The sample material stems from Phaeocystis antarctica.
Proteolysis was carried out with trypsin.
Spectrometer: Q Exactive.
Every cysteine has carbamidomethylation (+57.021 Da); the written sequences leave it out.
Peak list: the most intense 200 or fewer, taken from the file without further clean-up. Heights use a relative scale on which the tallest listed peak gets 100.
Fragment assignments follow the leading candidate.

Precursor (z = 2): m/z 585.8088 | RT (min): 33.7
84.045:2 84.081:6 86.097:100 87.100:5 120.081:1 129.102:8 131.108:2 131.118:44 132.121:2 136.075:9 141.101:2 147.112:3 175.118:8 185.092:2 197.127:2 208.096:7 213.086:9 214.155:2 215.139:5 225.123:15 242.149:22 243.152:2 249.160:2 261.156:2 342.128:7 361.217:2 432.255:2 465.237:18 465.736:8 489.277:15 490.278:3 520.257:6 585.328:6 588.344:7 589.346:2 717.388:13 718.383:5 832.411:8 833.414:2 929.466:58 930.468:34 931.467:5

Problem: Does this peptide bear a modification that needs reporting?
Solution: Nope.

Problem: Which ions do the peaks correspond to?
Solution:
| m/z | ion |
|---|---|
| 175.12 | y(1) |
| 361.22 | y(3) |
| 432.26 | y(4) |
| 489.28 | y(5) |
| 588.34 | y(6) |
| 717.39 | y(7) |
| 832.41 | y(8) |
| 929.47 | y(9) |
| 465.24 | y(9)++ |
| 242.15 | b(2) |
| 520.26 | y(10)-H2O++ |
| 225.12 | b(2)-NH3 |
| 214.16 | a(2) |
| 185.09 | internal-PD-CO |
| 213.09 | internal-PD |
| 342.13 | internal-PDE |
| 84.05 | imm. E-H2O |
| 86.10 | imm. L/I |
| 87.10 | imm. L/I 13C |
| 243.15 | b(2) 13C |
| 465.74 | y(9)++ 13C |
| 490.28 | y(5) 13C |
| 589.35 | y(6) 13C |
| 833.41 | y(8) 13C |
| 930.47 | y(9) 13C |
| 931.47 | y(9) 13C2 |

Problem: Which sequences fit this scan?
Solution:
- LQPDEVGASVR [0.99]

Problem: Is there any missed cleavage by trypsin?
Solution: The peptide contains none.

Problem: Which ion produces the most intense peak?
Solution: The ion imm. L/I gives the peak at m/z 86.097; it corresponds to the immonium ion of leucine or isoleucine.